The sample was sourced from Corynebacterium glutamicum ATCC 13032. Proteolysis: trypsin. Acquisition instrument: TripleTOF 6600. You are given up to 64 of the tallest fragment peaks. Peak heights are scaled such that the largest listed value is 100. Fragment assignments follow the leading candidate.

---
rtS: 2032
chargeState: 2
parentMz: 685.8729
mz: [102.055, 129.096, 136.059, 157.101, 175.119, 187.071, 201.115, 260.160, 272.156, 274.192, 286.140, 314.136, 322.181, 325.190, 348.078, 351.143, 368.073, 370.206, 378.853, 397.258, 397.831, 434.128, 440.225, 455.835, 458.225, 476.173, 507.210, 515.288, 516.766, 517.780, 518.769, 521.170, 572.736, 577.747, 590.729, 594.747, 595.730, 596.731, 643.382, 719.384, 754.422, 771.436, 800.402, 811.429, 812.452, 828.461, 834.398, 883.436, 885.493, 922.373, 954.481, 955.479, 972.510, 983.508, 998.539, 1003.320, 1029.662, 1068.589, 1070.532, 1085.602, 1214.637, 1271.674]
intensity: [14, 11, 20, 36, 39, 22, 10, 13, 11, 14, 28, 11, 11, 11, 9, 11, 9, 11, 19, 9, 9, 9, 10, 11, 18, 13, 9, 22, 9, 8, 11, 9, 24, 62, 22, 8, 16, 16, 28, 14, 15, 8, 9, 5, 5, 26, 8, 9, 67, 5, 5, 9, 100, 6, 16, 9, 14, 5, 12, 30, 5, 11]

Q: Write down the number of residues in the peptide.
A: The peptide has 13 residues.

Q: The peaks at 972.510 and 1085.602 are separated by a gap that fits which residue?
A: Gap: 113.092 | Match: leucine or isoleucine (L/I) | Residue mass: 113.084

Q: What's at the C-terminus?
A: Arginine, written R.

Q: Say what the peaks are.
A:
  175.119 y1
  274.192 y2
  643.382 y5
  771.436 y6
  828.461 y7
  885.493 y8
  972.510 y9
  1085.602 y10
  1214.637 y11
  1271.674 y12
  286.140 b3
  754.422 y6-NH3
  811.429 y7-NH3
  955.479 y9-NH3
  1068.589 y10-NH3
  370.206 internal QQL
  102.055 Imm-E

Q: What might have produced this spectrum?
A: VGELSGGQQQLVR 99%

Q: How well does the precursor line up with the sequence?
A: The theoretical value, m/z 685.8730, yields a relative error of -0.1 ppm.

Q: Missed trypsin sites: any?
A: Zero missed sites.

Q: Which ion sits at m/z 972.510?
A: The annotation at m/z 972.510 is y9, which stands for the last 9 residues (SGGQQQLVR), charge 1+.